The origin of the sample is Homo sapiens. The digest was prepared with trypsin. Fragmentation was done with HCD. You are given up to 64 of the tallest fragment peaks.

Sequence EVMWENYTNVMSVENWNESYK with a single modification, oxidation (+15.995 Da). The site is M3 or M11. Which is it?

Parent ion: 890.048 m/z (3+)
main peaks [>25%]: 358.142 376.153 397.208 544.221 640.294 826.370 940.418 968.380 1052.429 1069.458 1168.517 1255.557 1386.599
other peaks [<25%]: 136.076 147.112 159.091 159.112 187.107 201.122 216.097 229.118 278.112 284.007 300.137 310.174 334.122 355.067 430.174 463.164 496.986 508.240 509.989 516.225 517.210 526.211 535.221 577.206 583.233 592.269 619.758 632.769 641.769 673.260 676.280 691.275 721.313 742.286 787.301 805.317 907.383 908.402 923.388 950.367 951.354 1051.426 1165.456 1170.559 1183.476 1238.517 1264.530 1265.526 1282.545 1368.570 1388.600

Assigned site M3: EVM(ox)WENYTNVMSVENWNESYK. Compatible with b3 at 376.153, b7 at 968.380 and y11 at 1386.599: M3. Not compatible: M11.

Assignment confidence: almost certain, 99%
Matched peaks: immonium Y at 136.076, y1 at 147.112, immonium W at 159.091, int(SV-CO) at 159.112, int(SV) at 187.107, a2 at 201.122, int(TN) at 216.097, b2 at 229.118, int(NY) at 278.112, y2 at 310.174, int(M(ox)W) at 334.122, b3-H2O at 358.142, b3 at 376.153, y3 at 397.208, int(WEN) at 430.174, int(M(ox)WE) at 463.164, y4-H2O at 508.240, b4-H2O at 544.221, int(M(ox)WEN) at 577.206, y5 at 640.294, b5-H2O at 673.260, b5 at 691.275, b6-H2O at 787.301, b6 at 805.317, y6 at 826.370, y7-NH3 at 923.388, y7 at 940.418, b7-H2O at 950.367, b7-NH3 at 951.354, b7 at 968.380, b8-H2O at 1051.426, y8-NH3 at 1052.429, y8 at 1069.458, b9-H2O at 1165.456, y9 at 1168.517, b9 at 1183.476, y10-NH3 at 1238.517, y10 at 1255.557, b10-H2O at 1264.530, b10-NH3 at 1265.526, b10 at 1282.545, y11 at 1386.599